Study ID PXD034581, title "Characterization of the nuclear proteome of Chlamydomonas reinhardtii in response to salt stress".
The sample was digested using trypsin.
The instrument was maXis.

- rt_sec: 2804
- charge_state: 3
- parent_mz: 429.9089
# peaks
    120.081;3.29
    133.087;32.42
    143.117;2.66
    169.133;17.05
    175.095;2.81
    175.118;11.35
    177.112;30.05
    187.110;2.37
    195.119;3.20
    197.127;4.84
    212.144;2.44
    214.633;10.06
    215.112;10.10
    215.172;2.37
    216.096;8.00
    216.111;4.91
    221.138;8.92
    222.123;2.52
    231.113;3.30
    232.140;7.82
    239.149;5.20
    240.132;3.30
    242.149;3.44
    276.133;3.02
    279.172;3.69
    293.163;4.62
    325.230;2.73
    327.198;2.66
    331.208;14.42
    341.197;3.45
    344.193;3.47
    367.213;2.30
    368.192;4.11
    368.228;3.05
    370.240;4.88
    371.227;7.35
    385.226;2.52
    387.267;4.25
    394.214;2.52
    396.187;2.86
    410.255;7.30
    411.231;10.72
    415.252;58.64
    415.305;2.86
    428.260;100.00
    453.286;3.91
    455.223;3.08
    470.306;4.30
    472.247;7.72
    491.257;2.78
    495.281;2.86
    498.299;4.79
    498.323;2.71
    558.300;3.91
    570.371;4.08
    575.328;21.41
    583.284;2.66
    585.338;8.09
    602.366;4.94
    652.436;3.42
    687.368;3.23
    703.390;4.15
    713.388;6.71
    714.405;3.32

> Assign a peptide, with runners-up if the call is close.
SQKAGLQFPVGR
Estimated probability: 99%

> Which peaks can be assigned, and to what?
175.118 y1 | 232.140 y2 | 331.208 y3 | 428.260 y4 | 214.633 y4++ | 575.328 y5 | 703.390 y6 | 216.096 b2 | 344.193 b3 | 472.247 b5 | 585.338 b6 | 713.388 b7 | 215.112 y2-NH3 | 411.231 y4-NH3 | 558.300 y5-NH3 | 455.223 b5-NH3 | 169.133 int(PV-CO) | 197.127 int(PV) | 242.149 int(LQ) | 276.133 int(QF) | 120.081 Imm-F

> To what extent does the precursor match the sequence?
The m/z calculates to 429.9104, so the error is -3.6 ppm.

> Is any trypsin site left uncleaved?
Cleavage was missed after K3, for a total of 1.

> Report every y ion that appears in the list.
y1, y2, y3, y4, y5 and y6.

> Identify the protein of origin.
Histone H2A (CHLRE_13g567700v5, A8HRZ9), residues 33 to 44.